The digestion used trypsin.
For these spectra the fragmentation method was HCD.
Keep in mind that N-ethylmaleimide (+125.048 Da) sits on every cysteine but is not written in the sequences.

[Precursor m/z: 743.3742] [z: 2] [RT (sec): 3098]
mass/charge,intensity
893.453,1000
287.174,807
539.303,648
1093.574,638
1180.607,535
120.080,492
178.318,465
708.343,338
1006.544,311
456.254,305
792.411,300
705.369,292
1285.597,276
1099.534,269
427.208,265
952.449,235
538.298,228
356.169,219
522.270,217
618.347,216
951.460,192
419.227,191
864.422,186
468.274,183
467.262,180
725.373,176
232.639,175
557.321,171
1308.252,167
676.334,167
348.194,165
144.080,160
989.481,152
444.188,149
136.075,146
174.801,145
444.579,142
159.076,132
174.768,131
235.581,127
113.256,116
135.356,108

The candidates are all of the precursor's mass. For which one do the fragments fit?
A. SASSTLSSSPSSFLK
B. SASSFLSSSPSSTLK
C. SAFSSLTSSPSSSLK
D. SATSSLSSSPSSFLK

It's C: SAFSSLTSSPSSSLK. For the b and y ions, the match counts are 1 for A, 4 for B, 7 for C and 1 for D.

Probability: 0.99
Fragment assignments:
y6+	618.35
y8+ +SS	792.41
y9+ +T	893.45
y10+ +L	1006.54
y11+ +S	1093.57
y12+ +S	1180.61
b2+ +SA	159.08
b7-H2O+	676.33
immonium F	120.08